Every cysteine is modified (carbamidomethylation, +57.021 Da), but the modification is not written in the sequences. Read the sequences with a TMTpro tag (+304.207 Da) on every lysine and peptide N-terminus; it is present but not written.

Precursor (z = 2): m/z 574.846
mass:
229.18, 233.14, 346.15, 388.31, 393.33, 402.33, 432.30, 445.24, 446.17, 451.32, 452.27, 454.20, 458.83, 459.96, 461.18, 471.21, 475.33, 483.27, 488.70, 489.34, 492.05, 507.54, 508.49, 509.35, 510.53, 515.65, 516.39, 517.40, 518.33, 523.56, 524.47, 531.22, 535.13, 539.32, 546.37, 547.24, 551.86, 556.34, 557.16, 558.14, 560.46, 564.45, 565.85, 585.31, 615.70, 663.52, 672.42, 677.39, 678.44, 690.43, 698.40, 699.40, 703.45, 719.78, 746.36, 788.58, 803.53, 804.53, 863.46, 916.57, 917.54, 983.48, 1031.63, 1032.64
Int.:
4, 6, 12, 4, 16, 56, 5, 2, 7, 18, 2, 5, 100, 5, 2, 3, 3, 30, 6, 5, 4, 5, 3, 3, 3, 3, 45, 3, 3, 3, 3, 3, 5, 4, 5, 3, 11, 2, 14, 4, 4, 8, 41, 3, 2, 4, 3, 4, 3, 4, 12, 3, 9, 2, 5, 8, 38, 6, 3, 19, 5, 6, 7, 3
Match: ALNSIIDV - 99%
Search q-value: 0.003
Protein: Protein S100-A8 (S100A8, P05109)
Precursor neutral mass: 1147.677 Da
Specificity: one end was not made by the enzyme
Peaks accounted for:
  233.14 y2
  346.15 y3
  489.34 b2
  546.37 y5
  565.85 precursor-H2O^2
  585.31 b3-H2O
  672.42 b4-H2O
  690.43 b4
  803.53 b5
  804.53 b5 iso1
  916.57 b6
  917.54 b6 iso1
  1031.63 b7
  1032.64 b7 iso1

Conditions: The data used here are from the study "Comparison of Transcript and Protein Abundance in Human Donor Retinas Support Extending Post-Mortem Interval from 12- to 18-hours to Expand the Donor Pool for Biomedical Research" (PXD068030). Material from Homo sapiens was analysed. Conditions of this sample: material: retina (macular punch inferior to fovea); mixed in multiplex: post-mortem interval 12 h and 18 h, 7 donors; fraction: high pH fraction 23% acetonitrile. Proteins were cut into peptides with trypsin. Peptides were fragmented with CID and the spectra were recorded on Orbitrap Eclipse. The fragment scans are low resolution (about ±0.5 m/z).